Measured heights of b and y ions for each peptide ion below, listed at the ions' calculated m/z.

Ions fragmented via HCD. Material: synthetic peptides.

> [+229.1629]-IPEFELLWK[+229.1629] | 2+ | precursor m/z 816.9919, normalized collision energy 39
343.254 -- 100 "b1"
376.276 -- 40 "y1"
440.307 -- 2 "b2"
562.355 -- 55 "y2"
569.350 -- 9 "b3"
645.868 -- 2 "y8^2+"
675.439 -- 27 "y3"
716.418 -- 4 "b4"
788.523 -- 15 "y4"
845.461 -- 13 "b5"
917.566 -- 6 "y5"
958.545 -- 11 "b6"
1064.634 -- 9 "y6"
1071.629 -- 8 "b7"
1193.677 -- 3 "y7"
1257.708 -- 2 "b8"
1290.729 -- 50 "y8"

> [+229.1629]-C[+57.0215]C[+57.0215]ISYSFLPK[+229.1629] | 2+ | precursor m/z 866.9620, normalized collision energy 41
376.276 -- 17 "y1"
390.201 -- 22 "b1"
473.328 -- 100 "y2"
550.232 -- 36 "b2"
586.413 -- 12 "y3"
663.316 -- 22 "b3"
733.481 -- 4 "y4"
750.348 -- 36 "b4"
820.513 -- 8 "y5"
913.411 -- 24 "b5"
983.576 -- 2 "y6"
1000.443 -- 42 "b6"
1070.608 -- 6 "y7"
1147.511 -- 21 "b7"
1260.595 -- 14 "b8"

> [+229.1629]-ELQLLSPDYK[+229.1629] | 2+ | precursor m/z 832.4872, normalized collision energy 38
359.213 -- 85 "b1"
376.276 -- 34 "y1"
472.297 -- 46 "b2"
539.339 -- 100 "y2"
600.355 -- 93 "b3"
654.366 -- 6 "y3"
713.440 -- 55 "b4"
751.419 -- 55 "y4"
826.524 -- 35 "b5"
838.451 -- 38 "y5"
913.556 -- 21 "b6"
951.535 -- 15 "y6"
1064.619 -- 8 "y7"
1125.635 -- 9 "b8"
1192.677 -- 3 "y8"
1305.762 -- 4 "y9"

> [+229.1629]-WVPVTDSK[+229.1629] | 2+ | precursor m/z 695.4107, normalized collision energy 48
376.276 -- 17 "y1"
416.250 -- 100 "b1"
463.308 -- 44 "y2"
515.318 -- 20 "b2"
578.335 -- 8 "y3"
679.382 -- 13 "y4"
778.451 -- 3 "y5"
875.504 -- 13 "y6"
974.572 -- 2 "y7"

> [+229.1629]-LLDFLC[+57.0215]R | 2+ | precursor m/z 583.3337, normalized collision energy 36
175.119 -- 36 "y1"
335.150 -- 6 "y2"
343.254 -- 25 "b1"
448.234 -- 5 "y3"
456.338 -- 12 "b2"
571.365 -- 100 "b3"
595.302 -- 93 "y4"
710.329 -- 12 "y5"
718.434 -- 54 "b4"
823.413 -- 24 "y6"
831.518 -- 28 "b5"
991.548 -- 11 "b6"

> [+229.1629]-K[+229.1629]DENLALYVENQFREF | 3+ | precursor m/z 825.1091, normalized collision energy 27
351.731 -- 25 "b2^2+"
473.274 -- 12 "b4^2+"
529.816 -- 38 "b5^2+"
565.335 -- 88 "b6^2+"
621.877 -- 100 "b7^2+"
703.408 -- 62 "b8^2+"
752.942 -- 38 "b9^2+"
817.464 -- 25 "b10^2+"
840.400 -- 12 "y6"
969.442 -- 25 "y7"
1068.511 -- 12 "y8"
1231.574 -- 25 "y9"

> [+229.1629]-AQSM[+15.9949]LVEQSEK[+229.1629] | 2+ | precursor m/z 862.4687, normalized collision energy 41
301.207 -- 100 "b1"
376.276 -- 84 "y1"
429.266 -- 77 "b2"
505.318 -- 30 "y2"
516.298 -- 66 "b3"
592.350 -- 51 "y3"
663.333 -- 16 "b4"
720.409 -- 41 "y4"
776.417 -- 11 "b5"
849.452 -- 49 "y5"
875.486 -- 5 "b6"
948.520 -- 23 "y6"
1004.528 -- 4 "b7"
1061.604 -- 15 "y7"
1132.587 -- 2 "b8"

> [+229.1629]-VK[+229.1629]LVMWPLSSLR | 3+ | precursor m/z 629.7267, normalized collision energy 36
175.119 -- 100 "y1"
288.203 -- 9 "y2"
329.239 -- 10 "b1"
336.706 -- 8 "y6^2+"
343.752 -- 22 "b2^2+"
375.235 -- 3 "y3"
400.294 -- 45 "b3^2+"
449.828 -- 82 "b4^2+"
462.267 -- 12 "y4"
515.348 -- 92 "b5^2+"
575.351 -- 9 "y5"
608.388 -- 61 "b6^2+"
656.914 -- 4 "b7^2+"
672.404 -- 79 "y6"
686.497 -- 3 "b2"
713.456 -- 13 "b8^2+"
756.972 -- 9 "b9^2+"
779.971 -- 17 "y11^2+"
799.581 -- 6 "b3"
800.488 -- 5 "b10^2+"
857.031 -- 7 "b11^2+"
898.649 -- 12 "b4"
989.524 -- 41 "y8"
1088.592 -- 17 "y9"
1201.676 -- 10 "y10"
1215.769 -- 9 "b6"

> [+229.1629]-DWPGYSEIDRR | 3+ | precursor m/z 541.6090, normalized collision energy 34
166.114 -- 100 "y2^2+"
175.119 -- 29 "y1"
280.169 -- 15 "y4^2+"
331.220 -- 12 "y2"
345.197 -- 24 "b1"
388.206 -- 3 "y6^2+"
446.247 -- 6 "y3"
469.738 -- 6 "y7^2+"
531.276 -- 26 "b2"
546.775 -- 12 "y9^2+"
628.329 -- 3 "b3"
639.815 -- 29 "y10^2+"
685.351 -- 35 "b4"
688.374 -- 3 "y5"
724.854 -- 12 "b10^2+"
848.414 -- 6 "b5"
1064.489 -- 3 "b7"
1292.600 -- 12 "b9"

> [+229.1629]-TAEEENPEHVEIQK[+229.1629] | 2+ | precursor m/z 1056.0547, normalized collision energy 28
331.218 -- 16 "b1"
376.276 -- 39 "y1"
402.255 -- 16 "b2"
504.334 -- 47 "y2"
531.298 -- 27 "b3"
617.418 -- 45 "y3"
660.340 -- 31 "b4"
683.328 -- 7 "b10^2+"
726.388 -- 6 "y10^2+"
746.461 -- 55 "y4"
747.849 -- 14 "b11^2+"
789.383 -- 54 "b5"
804.391 -- 8 "b12^2+"
845.529 -- 34 "y5"
868.420 -- 20 "b13^2+"
890.949 -- 15 "y13^2+"
903.426 -- 100 "b6"
982.588 -- 43 "y6"
1111.631 -- 7 "y7"
1129.521 -- 28 "b8"
1208.684 -- 79 "y8"
1266.580 -- 37 "b9"
1322.727 -- 29 "y9"
1365.648 -- 36 "b10"
1451.769 -- 14 "y10"
1494.691 -- 20 "b11"
1580.812 -- 12 "y11"
1607.775 -- 12 "b12"

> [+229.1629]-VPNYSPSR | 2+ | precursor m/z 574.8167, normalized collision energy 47
175.119 -- 58 "y1"
262.151 -- 4 "y2"
329.239 -- 100 "b1"
359.204 -- 27 "y3"
426.291 -- 2 "b2"
446.236 -- 12 "y4"
540.334 -- 31 "b3"
609.299 -- 8 "y5"
703.398 -- 6 "b4"
723.342 -- 6 "y6"
820.395 -- 33 "y7"